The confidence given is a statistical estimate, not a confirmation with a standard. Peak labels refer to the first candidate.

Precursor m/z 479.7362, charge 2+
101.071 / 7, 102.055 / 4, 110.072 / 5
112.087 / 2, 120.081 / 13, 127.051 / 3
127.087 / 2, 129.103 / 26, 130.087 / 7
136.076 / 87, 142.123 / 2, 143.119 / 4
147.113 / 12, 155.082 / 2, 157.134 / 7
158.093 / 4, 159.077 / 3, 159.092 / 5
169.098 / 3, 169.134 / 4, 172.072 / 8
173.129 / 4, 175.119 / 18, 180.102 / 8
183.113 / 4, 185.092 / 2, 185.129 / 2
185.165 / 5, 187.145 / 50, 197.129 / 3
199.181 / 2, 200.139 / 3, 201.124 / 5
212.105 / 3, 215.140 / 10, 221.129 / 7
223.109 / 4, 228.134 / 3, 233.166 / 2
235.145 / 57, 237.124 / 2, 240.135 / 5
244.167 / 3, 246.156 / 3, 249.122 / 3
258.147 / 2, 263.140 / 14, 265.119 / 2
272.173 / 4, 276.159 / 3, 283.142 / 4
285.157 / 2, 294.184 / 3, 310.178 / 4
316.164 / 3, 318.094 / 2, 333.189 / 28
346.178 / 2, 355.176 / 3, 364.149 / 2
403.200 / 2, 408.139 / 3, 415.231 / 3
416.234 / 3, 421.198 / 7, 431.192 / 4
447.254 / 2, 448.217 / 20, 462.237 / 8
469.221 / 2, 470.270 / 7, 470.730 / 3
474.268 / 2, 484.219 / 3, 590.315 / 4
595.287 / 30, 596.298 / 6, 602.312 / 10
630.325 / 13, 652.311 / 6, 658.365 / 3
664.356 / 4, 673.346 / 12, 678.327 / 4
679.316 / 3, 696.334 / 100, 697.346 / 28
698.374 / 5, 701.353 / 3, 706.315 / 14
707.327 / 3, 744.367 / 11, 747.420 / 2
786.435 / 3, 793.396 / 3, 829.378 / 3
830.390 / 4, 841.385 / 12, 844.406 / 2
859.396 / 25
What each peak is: 175.119 [y(1) +R], 246.156 [y(2) +A], 333.189 [y(3) +S], 448.217 [y(4) +N[+0.9840]], 595.287 [y(5) +F], 696.334 [y(6) +T], 859.396 [y(7) +Y], 263.140 [b(2) +VY], 158.093 [y(1)-NH3], 316.164 [y(3)-NH3], 431.192 [y(4)-NH3], 678.327 [y(6)-H2O], 841.385 [y(7)-H2O], 421.198 [y(7)-H2O(2+)], 346.178 [b(3)-H2O], 235.145 [a(2)], 470.730 [p-H2O(2+)], 159.077 [SA internal], 221.129 [TF-CO internal], 237.124 [YT-CO internal], 249.122 [TF internal], 265.119 [YT internal], 364.149 [TFN[+0.9840] internal], 112.087 [immonium R-NH3], 120.081 [immonium F], 136.076 [immonium Y]
Match: VYTFN[+0.9840]SAR [99%]
PTMs: deamidation on N5; Mass error: +2.3 ppm; Explained intensity: 52%; Cleavages seen: 7 of 7; Observed mass: 957.458 Da; Residues whose order the peaks leave open: none

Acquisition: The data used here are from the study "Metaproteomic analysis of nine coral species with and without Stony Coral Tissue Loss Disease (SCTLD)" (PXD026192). Sample conditions: organism: Pseudodiploria clivosa; material: coral nubbin (tissue with skeleton). The proteins had been digested by trypsin. Instrument used: Orbitrap Fusion Lumos.